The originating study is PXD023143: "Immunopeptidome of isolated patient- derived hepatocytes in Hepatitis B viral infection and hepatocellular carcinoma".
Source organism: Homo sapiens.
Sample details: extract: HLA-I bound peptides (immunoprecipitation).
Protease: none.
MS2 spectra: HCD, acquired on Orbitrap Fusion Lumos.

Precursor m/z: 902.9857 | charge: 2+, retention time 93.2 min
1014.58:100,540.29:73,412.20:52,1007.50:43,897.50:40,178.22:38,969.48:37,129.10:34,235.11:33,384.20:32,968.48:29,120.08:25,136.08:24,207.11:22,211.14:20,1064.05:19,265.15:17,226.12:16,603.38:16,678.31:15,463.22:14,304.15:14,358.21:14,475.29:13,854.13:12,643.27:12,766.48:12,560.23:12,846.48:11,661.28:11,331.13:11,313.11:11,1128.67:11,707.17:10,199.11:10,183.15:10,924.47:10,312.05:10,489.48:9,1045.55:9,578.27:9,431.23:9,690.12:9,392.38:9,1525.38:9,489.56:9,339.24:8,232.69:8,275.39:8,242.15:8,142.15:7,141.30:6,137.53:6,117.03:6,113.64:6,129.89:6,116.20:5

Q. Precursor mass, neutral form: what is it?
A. Taking the proton mass 1.00728 off the m/z and then multiplying by 2 gives 1803.957 Da.

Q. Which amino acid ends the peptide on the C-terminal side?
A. Valine, symbol V.

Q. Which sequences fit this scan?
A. YALDNTLPAGWKPLFV
How sure: almost certain

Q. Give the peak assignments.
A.
1014.58 y(9)
540.29 int PAGWK
412.20 int PAGW
235.11 b(2)
120.08 immonium F
136.08 immonium Y
207.11 a(2)
265.15 y(2)
226.12 int PAG
603.38 y(5)
678.31 b(6)
463.22 b(4)
358.21 int PLF
475.29 y(4)
560.23 b(5)-17
846.48 y(7)
661.28 b(6)-17
331.13 int DNT
313.11 int DNT-18
339.24 int KPL

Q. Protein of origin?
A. Carbamoyl-phosphate synthase [ammonia], mitochondrial (CPS1, P31327), residues 339 to 354.

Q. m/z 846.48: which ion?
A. mz=846.48; ion=y(7); description=the last 7 residues (GWKPLFV), charge 1+